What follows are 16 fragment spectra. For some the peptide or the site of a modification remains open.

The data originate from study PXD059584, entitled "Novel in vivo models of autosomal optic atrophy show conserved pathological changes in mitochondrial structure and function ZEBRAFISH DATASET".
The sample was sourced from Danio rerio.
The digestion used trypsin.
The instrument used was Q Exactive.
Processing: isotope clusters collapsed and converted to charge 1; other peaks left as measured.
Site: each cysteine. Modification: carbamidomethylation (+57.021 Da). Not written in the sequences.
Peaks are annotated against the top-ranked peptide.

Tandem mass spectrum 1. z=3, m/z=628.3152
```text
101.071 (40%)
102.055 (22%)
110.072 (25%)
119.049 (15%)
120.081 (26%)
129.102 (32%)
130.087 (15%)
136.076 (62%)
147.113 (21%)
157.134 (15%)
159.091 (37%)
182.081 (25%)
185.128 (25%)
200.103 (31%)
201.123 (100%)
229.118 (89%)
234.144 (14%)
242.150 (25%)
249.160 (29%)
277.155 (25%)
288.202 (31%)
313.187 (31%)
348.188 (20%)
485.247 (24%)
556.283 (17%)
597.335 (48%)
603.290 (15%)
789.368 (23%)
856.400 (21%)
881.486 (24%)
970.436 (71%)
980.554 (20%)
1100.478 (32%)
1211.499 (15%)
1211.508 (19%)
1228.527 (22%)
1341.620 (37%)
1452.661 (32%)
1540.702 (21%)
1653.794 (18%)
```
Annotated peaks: no ion series assigned
Rank 1: unidentified

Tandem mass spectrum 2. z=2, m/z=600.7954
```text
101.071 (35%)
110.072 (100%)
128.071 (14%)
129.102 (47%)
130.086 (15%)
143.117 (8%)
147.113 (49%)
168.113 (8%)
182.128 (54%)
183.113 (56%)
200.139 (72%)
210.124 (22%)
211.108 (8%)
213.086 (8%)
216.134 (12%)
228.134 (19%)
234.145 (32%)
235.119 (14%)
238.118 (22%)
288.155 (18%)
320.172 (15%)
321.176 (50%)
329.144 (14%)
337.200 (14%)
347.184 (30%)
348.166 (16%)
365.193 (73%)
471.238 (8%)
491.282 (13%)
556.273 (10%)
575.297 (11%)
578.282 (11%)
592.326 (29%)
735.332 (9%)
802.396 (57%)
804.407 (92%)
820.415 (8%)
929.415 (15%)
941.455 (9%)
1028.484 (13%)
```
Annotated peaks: no ion series assigned
Rank 1: unknown

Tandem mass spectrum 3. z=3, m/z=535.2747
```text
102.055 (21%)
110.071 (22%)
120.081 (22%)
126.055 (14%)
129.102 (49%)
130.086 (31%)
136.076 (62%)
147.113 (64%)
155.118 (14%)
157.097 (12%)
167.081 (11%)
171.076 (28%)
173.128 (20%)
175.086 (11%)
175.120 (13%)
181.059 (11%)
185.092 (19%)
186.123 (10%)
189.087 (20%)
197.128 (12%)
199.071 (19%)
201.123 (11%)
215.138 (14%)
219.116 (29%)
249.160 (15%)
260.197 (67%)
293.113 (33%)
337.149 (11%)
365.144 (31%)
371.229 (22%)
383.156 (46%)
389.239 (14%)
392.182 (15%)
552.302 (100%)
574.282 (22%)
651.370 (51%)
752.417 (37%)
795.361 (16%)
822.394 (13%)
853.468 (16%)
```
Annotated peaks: no ion series assigned
Rank 1: not identified

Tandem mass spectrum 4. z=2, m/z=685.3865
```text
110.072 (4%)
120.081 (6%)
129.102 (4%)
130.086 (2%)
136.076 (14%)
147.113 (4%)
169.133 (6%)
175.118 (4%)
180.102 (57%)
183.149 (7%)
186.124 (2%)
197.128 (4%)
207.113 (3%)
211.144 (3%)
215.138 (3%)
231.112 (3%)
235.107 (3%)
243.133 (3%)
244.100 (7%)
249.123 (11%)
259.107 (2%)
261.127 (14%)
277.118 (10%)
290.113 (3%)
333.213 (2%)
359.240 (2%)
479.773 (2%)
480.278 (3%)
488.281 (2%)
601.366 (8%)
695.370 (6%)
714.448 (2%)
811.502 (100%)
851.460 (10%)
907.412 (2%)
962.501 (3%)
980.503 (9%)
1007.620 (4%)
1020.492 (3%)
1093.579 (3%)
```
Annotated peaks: no ion series assigned
Rank 1: no peptide assigned

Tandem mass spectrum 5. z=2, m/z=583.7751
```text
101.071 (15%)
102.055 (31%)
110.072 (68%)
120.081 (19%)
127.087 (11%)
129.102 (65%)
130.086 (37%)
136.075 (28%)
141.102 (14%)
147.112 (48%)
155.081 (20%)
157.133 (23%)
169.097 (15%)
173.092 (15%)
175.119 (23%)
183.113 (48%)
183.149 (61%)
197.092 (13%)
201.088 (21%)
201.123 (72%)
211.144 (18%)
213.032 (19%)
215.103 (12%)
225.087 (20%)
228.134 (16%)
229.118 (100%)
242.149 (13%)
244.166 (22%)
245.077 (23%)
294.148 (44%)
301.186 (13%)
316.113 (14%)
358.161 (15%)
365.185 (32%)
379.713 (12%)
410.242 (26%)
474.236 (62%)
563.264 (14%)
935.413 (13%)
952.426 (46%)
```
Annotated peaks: no ion series assigned
Rank 1: no confident match

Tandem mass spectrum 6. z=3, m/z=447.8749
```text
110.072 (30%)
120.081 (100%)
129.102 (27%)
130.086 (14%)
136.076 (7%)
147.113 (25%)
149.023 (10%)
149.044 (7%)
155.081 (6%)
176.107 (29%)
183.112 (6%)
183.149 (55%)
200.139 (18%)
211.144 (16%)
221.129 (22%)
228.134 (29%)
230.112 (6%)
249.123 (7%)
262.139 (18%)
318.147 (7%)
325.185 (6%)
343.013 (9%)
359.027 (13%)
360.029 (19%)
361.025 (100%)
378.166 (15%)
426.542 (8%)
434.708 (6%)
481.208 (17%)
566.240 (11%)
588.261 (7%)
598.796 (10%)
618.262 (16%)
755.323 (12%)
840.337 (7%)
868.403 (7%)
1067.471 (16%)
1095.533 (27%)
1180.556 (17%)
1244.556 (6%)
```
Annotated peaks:
| m/z | ion |
|---|---|
| 147.11 | y1 +K |
| 262.14 | y2 +D |
| 566.24 | y9++ |
| 1244.56 | y10 +L |
| 211.14 | b2 +PL |
| 325.19 | b3 +N |
| 129.10 | y1-H2O |
| 130.09 | y1-NH3 |
| 588.26 | y5-CH4SO |
| 1067.47 | y9-CH4SO |
| 1180.56 | y10-CH4SO |
| 183.15 | a2 |
| 426.54 | p-CH4SO+++ |
| 110.07 | Imm-H |
Rank 1: PLNIDHM[+15.9949]NEDK
Confidence in the match: 85%
Also possible: something unlisted (15%)
Theoretical neutral mass: 1340.6031 Da | Error: -0.1 ppm | Backbone bonds with an ion: 5 of 10

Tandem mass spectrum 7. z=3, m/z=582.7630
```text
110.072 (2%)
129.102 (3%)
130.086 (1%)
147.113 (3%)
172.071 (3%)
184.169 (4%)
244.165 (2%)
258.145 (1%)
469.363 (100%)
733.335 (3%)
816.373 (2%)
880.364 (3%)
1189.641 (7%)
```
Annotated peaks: no ion series assigned
Rank 1: unassigned

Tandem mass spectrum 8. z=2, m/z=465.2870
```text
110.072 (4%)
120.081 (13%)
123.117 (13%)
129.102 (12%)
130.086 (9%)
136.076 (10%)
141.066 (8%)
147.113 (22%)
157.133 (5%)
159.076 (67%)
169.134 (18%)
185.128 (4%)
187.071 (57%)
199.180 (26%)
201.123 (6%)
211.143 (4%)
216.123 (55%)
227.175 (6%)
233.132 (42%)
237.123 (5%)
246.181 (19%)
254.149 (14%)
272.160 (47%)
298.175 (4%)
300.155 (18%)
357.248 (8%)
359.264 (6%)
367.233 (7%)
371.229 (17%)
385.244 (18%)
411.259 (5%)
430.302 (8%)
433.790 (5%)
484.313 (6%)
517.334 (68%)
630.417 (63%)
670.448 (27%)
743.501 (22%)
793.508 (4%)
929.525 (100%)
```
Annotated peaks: no ion series assigned
Rank 1: none found

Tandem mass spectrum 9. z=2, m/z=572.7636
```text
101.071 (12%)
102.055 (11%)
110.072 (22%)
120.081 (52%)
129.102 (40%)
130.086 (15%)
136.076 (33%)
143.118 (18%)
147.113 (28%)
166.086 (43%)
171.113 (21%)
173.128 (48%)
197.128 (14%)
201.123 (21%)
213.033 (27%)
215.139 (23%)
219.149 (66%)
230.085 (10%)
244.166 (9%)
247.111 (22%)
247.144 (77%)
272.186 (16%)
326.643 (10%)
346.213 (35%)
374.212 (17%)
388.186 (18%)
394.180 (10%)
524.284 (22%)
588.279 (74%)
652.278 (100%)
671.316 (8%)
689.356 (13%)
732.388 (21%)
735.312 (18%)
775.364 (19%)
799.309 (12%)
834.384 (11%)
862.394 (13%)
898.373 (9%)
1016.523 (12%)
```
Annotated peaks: no ion series assigned
Rank 1: no confident match

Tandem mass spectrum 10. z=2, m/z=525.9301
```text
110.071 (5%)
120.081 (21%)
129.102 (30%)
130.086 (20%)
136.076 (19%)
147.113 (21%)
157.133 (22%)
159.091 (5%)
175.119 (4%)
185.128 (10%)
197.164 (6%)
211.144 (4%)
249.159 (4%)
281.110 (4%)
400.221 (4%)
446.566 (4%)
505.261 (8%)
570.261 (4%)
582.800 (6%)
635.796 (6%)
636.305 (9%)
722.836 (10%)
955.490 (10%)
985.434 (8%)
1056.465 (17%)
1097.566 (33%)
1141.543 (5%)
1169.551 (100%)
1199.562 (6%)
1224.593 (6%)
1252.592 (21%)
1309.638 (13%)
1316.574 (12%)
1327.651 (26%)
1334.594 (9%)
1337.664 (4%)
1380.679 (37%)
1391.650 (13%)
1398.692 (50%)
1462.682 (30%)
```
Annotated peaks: no ion series assigned
Rank 1: not identified

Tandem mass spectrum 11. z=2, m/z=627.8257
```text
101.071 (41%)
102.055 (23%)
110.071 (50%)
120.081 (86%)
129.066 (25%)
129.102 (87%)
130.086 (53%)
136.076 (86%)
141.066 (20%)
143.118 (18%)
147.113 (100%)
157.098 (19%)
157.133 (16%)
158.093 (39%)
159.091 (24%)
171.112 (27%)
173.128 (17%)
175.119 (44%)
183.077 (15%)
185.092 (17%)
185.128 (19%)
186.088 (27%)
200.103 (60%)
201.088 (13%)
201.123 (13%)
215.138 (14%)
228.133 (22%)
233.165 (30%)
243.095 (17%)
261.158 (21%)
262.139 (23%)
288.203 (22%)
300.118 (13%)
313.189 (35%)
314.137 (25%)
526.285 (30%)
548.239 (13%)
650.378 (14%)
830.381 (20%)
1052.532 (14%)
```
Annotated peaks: no ion series assigned
Rank 1: unassigned

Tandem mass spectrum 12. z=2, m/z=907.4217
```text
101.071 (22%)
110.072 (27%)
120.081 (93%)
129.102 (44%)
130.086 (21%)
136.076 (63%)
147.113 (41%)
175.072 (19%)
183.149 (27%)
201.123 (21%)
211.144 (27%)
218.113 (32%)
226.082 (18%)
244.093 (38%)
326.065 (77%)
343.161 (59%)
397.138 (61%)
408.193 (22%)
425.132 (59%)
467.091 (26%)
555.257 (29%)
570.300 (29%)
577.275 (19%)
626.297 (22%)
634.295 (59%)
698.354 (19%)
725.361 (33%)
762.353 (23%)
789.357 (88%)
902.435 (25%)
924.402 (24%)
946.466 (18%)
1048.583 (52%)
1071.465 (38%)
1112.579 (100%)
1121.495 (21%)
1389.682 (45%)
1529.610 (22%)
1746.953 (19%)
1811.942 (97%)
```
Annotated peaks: no ion series assigned
Rank 1: unknown

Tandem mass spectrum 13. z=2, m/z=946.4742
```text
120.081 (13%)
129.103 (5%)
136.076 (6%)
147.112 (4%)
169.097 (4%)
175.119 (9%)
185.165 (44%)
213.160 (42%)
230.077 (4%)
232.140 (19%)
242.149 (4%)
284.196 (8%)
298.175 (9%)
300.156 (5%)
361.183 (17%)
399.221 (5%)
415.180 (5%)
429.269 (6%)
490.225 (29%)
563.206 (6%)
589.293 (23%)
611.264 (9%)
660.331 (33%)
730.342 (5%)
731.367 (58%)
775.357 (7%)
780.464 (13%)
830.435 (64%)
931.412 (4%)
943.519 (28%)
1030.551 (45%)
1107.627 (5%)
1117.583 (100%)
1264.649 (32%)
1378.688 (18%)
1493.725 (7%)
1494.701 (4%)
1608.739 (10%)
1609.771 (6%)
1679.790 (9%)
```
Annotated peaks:
| m/z | ion |
|---|---|
| 175.12 | y1 +R |
| 1493.73 | y12 |
| 1608.74 | y13 +D |
| 1679.79 | y14 +A |
| 213.16 | b2 +LV |
| 284.20 | b3 +A |
| 399.22 | b4 +D |
| 185.17 | a2 |
| 415.18 | internal VADE |
| 120.08 | Imm-F |
Rank 1: LVADEGGFDLVCRERR
Confidence in the match: 65%
Also possible: something unlisted (35%)

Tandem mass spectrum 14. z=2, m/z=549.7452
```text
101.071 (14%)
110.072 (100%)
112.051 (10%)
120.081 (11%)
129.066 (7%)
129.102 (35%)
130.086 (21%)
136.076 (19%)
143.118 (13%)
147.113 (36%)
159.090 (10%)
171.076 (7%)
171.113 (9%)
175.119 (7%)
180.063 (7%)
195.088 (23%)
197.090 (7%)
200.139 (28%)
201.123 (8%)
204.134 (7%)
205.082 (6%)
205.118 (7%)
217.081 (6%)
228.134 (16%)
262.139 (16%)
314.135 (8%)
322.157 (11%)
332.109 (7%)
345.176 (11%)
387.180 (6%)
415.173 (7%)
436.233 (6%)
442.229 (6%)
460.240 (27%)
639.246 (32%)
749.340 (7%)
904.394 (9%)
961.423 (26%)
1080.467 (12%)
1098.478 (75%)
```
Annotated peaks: no ion series assigned
Rank 1: no confident match

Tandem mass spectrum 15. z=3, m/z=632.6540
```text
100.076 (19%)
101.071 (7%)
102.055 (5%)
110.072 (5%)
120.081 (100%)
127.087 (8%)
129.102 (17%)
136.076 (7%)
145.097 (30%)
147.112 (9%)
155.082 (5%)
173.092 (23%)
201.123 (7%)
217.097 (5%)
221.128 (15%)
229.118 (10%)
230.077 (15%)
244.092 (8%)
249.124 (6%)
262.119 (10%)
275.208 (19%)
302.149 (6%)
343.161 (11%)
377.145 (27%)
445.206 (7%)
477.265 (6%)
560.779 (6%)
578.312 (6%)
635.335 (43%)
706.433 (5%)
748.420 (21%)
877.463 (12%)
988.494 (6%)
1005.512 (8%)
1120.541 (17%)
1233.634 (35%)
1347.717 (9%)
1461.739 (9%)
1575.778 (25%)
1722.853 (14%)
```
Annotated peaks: no ion series assigned
Rank 1: not identified

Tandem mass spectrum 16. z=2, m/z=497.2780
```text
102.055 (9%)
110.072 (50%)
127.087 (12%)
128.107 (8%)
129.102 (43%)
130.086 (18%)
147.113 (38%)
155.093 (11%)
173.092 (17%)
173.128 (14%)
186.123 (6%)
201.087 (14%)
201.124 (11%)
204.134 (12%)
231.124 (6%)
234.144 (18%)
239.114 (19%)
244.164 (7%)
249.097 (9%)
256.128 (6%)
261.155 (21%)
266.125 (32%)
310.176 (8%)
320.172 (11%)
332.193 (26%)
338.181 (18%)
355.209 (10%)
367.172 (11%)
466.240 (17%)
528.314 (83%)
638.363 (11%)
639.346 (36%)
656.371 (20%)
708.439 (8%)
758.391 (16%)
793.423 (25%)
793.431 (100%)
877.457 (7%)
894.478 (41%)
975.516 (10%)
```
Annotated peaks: no ion series assigned
Rank 1: none found